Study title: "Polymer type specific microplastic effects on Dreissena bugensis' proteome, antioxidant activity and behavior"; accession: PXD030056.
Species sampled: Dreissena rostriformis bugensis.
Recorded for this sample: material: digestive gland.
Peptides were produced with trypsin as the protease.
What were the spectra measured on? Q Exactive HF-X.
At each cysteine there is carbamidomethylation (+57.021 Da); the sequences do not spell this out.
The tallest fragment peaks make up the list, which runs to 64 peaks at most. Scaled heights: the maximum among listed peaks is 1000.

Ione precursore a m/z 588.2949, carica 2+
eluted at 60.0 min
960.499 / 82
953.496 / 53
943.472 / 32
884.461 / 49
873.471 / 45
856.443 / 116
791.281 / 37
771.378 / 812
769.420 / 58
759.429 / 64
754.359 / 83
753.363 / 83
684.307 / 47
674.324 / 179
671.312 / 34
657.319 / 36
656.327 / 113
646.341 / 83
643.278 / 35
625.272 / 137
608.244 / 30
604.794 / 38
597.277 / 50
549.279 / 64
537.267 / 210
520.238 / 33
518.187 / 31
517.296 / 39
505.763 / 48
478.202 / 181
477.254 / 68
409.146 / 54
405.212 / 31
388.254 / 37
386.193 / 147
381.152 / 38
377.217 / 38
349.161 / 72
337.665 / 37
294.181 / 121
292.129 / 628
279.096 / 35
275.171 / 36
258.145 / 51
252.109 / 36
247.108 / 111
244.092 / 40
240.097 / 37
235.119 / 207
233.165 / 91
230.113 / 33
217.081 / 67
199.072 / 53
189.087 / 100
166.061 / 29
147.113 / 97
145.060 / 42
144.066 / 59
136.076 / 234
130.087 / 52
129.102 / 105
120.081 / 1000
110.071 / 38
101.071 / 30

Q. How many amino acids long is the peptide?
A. 10 amino acid residues.

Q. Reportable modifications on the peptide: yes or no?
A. The answer is no.

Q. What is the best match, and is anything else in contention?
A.
- SGFIPHNEFK (confident)

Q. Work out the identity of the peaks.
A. [(147.113, "y1"), (294.181, "y2"), (537.267, "y4"), (674.324, "y5"), (337.665, "y5(2+)"), (771.378, "y6"), (386.193, "y6(2+)"), (884.461, "y7"), (145.060, "b2"), (292.129, "b3"), (405.212, "b4"), (753.363, "b7"), (129.102, "y1-H2O"), (130.087, "y1-NH3"), (520.238, "y4-NH3"), (377.217, "a4"), (235.119, "internal PH"), (244.092, "internal NE"), (252.109, "internal HN"), (349.161, "internal PHN"), (381.152, "internal HNE"), (478.202, "internal PHNE"), (625.272, "internal PHNEF"), (110.071, "immonium H"), (120.081, "immonium F")]

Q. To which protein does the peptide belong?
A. FZ domain-containing protein (DPMN_184220, A0A9D4DI38, Dreissena polymorpha), residues 667 to 676; number of other genes with the same peptide: 1.